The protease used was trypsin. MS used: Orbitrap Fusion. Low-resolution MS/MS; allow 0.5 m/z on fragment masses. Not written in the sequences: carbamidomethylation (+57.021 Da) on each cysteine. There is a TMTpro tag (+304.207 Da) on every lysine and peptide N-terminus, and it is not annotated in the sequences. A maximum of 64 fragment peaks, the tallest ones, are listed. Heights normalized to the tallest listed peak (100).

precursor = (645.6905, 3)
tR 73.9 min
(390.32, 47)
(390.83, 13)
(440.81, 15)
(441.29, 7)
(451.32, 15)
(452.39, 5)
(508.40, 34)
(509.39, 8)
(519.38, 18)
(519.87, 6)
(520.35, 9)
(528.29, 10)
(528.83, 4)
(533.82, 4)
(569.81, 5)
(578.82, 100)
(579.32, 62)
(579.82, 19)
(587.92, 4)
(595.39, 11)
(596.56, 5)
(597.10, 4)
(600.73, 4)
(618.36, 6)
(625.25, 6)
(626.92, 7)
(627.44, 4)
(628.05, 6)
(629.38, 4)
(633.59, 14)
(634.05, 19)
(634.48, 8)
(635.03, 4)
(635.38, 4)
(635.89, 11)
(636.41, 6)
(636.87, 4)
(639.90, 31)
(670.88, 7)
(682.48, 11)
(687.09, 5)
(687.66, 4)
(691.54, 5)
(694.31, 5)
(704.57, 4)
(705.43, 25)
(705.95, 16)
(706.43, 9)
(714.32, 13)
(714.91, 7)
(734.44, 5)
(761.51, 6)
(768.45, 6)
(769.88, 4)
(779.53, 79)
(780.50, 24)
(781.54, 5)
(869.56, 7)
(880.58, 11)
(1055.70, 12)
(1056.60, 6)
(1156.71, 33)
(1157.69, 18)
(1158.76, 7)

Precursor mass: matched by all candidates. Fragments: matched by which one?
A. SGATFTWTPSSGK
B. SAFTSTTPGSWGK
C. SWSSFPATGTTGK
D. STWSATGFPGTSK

Candidate A. How many b and y ions match? 14 for A, 6 for B, 4 for C and 1 for D.

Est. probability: 0.99
Fragment matches: 390.32 [y5++] | 440.81 [y6++] | 451.32 [y1+] | 452.39 [y1+ 13C] | 508.40 [y2+] | 509.39 [y2+ 13C] | 519.38 [b7-H2O++] | 528.29 [b7++] | 533.82 [y7++] | 578.82 [b8++] | 595.39 [y3+] | 596.56 [y3+ 13C] | 627.44 [b9++] | 639.90 [precursor-H2O+++] | 670.88 [b10++] | 682.48 [y4+] | 705.43 [b11-H2O++] | 714.32 [b11++] | 761.51 [y5-H2O+] | 768.45 [b5+] | 779.53 [y5+] | 780.50 [y5+ 13C] | 869.56 [b6+] | 880.58 [y6+] | 1055.70 [b7+] | 1056.60 [b7+ 13C] | 1156.71 [b8+] | 1157.69 [b8+ 13C]